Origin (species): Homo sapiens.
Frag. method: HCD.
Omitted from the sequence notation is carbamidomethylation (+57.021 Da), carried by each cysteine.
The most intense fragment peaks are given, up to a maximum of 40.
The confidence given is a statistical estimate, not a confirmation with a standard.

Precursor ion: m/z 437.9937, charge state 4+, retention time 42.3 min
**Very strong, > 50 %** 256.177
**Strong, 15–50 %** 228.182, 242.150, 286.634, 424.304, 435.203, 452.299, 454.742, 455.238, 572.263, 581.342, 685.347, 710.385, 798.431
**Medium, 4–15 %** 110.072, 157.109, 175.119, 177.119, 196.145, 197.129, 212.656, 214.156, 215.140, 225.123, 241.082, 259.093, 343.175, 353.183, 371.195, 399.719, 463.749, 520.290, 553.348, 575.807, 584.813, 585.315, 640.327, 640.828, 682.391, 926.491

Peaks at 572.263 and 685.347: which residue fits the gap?
Observed 113.084, residue mass 113.084, matched to leucine or isoleucine (L/I).

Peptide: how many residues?
Residues: 14.

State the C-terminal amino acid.
It is arginine (R).

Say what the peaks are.
y1: 175.119
y3: 435.203
y4: 572.263
y4 2+: 286.634
y5: 685.347
y5 2+: 343.175
y6: 798.431
y6 2+: 399.719
y7: 926.491
y7 2+: 463.749
y8 2+: 520.290
y9 2+: 584.813
b2: 256.177
b3 2+: 177.119
b4: 452.299
b5: 581.342
b6: 710.385
y1-H2O: 157.109
y7-H2O 2+: 454.742
y7-NH3 2+: 455.238
y9-H2O 2+: 575.807
y10-H2O 2+: 640.327
a2: 228.182
a4: 424.304
a5: 553.348
a6: 682.391
int. VP: 197.129
int. IQ-CO: 214.156
int. EE-H2O: 241.082
int. IQ: 242.150
int. EE: 259.093
int. EIQ-H2O: 353.183
int. EIQ: 371.195
immonium H: 110.072
y9 2+ 13C: 585.315
y10-H2O 2+ 13C: 640.828

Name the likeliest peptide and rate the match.
RVPVEEIQIIHMER
Posterior probability: 99%
Not ruled out: nothing close